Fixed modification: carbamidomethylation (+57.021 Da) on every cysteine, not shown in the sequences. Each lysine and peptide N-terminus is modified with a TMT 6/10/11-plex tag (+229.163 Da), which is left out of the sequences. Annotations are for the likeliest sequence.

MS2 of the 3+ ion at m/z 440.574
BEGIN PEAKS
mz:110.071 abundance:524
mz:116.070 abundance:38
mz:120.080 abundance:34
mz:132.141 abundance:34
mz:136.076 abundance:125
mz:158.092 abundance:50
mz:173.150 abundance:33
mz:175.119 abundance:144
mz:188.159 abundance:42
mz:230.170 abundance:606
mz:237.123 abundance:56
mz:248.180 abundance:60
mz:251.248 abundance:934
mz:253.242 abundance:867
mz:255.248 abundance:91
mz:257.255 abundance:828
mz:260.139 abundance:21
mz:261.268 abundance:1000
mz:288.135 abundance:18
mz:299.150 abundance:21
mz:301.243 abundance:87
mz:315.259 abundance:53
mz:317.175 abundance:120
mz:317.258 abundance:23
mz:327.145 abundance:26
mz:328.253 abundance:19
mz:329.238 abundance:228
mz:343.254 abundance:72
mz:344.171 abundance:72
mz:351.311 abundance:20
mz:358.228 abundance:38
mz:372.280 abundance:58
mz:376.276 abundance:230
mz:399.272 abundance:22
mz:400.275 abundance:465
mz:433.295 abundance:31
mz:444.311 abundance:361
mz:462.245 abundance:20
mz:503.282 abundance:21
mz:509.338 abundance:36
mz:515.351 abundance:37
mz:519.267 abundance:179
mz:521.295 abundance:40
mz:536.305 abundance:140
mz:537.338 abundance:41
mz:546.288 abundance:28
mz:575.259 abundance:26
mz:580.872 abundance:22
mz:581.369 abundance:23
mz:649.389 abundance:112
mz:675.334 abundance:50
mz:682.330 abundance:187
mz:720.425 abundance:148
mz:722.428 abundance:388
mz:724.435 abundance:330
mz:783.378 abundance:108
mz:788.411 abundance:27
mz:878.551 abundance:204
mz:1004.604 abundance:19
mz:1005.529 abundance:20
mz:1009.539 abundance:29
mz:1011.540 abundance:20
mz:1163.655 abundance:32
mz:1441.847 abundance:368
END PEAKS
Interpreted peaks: 110.07 -> imm H, 136.08 -> imm Y, 158.09 -> y(1)-NH3, 175.12 -> y(1), 230.17 -> whole tag, 260.14 -> y(4)++, 301.24 -> a(1), 329.24 -> b(1), 344.17 -> y(2)-NH3, 372.28 -> a(2), 400.28 -> b(2), 462.25 -> y(3), 509.34 -> a(3), 519.27 -> y(4), 537.34 -> b(3), 682.33 -> y(5), 783.38 -> y(6)
Assignment: VAHTYGTWR
Certainty: near certain, 99%
Mods: only the fixed ones | Elemental formula: C58[13C]4H91N16[15N]O15 | Matched intensity: 29% | Protein match: Uncharacterized protein (MGAL_10B008643, A0A8B6CSX2) | Measured neutral mass: 1318.700 Da | Residues the ladder does not order: T7-W8

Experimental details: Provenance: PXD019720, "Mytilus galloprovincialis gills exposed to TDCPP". Taxon: Mytilus galloprovincialis. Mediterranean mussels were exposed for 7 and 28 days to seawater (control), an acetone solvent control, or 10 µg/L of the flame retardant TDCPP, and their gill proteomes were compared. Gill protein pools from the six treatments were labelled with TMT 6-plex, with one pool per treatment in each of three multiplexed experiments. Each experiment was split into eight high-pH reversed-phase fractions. Conditions of this sample: run type: fraction series; material: gills; mixed conditions: control, solvent control (acetone) and TDCPP 10 µg/L at 7 and 28 days; extract: high pH reversed-phase peptide fraction; fraction: fraction 6. Digestion: trypsin. Instrument of acquisition: LTQ Orbitrap Elite.